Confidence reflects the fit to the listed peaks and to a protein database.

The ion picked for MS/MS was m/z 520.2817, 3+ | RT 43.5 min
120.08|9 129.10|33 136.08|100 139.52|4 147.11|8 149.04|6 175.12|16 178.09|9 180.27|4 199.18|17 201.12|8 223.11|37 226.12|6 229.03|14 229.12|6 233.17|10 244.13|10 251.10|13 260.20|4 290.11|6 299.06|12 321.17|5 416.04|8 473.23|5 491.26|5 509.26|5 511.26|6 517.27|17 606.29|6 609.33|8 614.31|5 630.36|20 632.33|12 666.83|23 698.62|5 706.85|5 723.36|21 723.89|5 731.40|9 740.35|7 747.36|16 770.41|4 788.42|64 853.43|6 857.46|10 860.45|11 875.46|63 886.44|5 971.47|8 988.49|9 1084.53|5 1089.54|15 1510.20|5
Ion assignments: 147.11 y1 +K, 260.20 y2 +L, 632.33 y5 +EEN, 747.36 y6 +D, 860.45 y7 +L, 988.49 y8 +Q, 1089.54 y9 +T, 609.33 y10^2+ +K, 666.83 y11^2+ +D, 129.10 y1-H2O, 614.31 y5-H2O, 971.47 y8-NH3, 199.18 a2
Putative IDs:
1. IIDKTQLDEENLK, probability 99%
Monoisotopic mass: 1557.8250 Da; Matched intensity: 23%; Cleavages seen: 9 of 12; Precursor neutral mass: 1557.823 Da; Stretches of unproven order: E9-N11
Probable second peptide in the scan: YSGTLNLDR, charge 2, m/z 519.76; its peaks: 175.12 y1, 251.10 b2, 517.27 y4, 630.36 y5, 788.42 y7, 875.46 y8

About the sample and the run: The specimen is from Homo sapiens. The sample: material: frontal cortex; clinical group: Alzheimer's disease. The peptides result from digestion with trypsin. Fragmentation was carried out by HCD, with Orbitrap Eclipse as the instrument.